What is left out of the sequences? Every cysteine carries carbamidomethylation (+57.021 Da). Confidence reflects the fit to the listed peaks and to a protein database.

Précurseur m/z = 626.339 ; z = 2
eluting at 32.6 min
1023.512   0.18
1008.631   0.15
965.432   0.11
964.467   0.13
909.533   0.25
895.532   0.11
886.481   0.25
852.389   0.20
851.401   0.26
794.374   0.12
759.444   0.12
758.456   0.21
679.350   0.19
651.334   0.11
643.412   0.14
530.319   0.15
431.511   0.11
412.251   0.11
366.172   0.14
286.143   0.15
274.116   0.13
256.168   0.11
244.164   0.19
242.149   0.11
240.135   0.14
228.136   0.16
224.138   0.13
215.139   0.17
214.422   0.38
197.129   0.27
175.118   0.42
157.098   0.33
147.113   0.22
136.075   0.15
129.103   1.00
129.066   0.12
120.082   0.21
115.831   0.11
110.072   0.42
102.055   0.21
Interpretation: LDHQDIELLR (99%)
Formula: C54H90N16O18 | Calculated mass: 1250.6619 Da | Share of listed intensity explained: 26% | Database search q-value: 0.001 | From protein: Chaperone protein DnaJ 2 (dnaJ2, P9WNV7) | Location: 339-348 | Species: Mycobacterium tuberculosis | Observed mass: 1250.663 Da | Order taken from the database: L1-H3, Q4-D5
Ion assignments:
mz,ion
102.055,immonium E
110.072,immonium H
175.118,y1+
366.172,b3+
530.319,y4+
643.412,y5+
851.401,b7+
886.481,y7+
964.467,b8+

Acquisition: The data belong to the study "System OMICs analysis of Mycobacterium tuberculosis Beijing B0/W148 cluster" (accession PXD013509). Taxonomy: Mycobacterium tuberculosis. Experimental condition: material: cells; medium: Middlebrook 7H9 with OADC; extract: whole-cell lysate, in-gel trypsin digest. Proteins were digested with trypsin. Spectra were acquired on Q Exactive.